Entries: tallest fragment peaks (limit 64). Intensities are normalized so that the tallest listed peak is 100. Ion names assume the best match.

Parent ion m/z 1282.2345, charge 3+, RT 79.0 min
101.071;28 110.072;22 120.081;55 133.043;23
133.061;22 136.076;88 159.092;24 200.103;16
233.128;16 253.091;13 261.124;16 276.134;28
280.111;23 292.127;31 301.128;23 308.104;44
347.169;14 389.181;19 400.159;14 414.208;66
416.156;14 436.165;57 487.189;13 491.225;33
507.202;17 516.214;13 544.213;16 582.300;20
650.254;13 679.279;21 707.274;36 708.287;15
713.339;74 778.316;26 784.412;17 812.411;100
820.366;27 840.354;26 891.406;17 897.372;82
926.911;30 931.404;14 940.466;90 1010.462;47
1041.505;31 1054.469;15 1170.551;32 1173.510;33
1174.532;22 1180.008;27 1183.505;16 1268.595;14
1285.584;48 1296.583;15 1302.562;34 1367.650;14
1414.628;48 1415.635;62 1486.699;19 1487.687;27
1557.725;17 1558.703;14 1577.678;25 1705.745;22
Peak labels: 491.225 [y4] | 840.354 [y7 +SFD] | 897.372 [y8 +G] | 1010.462 [y9 +L] | 1173.510 [y10 +Y] | 1302.562 [y11 +E] | 1415.635 [y12 +L] | 1486.699 [y13 +A] | 1557.725 [y14 +A] | 414.208 [b3 +[+27.9949]-TQR] | 582.300 [b5 +PA] | 713.339 [b6 +M] | 812.411 [b7 +V] | 940.466 [b8 +Q] | 1041.505 [b9 +T] | 1170.551 [b10 +E] | 1285.584 [b11 +D] | 1414.628 [b12 +E] | 1577.678 [b13 +Y] | 1705.745 [b14 +Q] | 926.911 [b15²⁺ +F] | 1180.008 [b19²⁺] | 784.412 [a7] | 200.103 [QA internal] | 253.091 [DH internal] | 276.134 [QF internal] | 280.111 [FC[+57.0215]-CO internal] | 292.127 [YQ internal] | 301.128 [HY internal] | 308.104 [FC[+57.0215] internal] | 347.169 [FQA internal] | 400.159 [FDH internal] | 416.156 [DHY internal] | 436.165 [QFC[+57.0215] internal] | 507.202 [C[+57.0215]FQA internal] | 101.071 [immonium Q] | 110.072 [immonium H] | 120.081 [immonium F] | 133.043 [immonium C(cam)] | 136.076 [immonium Y]
Best match: [+27.9949]-TQRPAMVQTEDEYQFC[+57.0215]FQAALEYLGSFDHYAT (0.80)

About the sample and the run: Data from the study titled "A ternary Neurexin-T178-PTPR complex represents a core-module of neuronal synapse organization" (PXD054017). Species listed for the study: Mus musculus and Rattus norvegicus. Experimental condition: genotype: T178B knockdown (shRNA); treatment: affinity purification with anti-PTPRS; method: Q Exactive HF-X, HCD top25. Enzyme used for proteolysis: trypsin.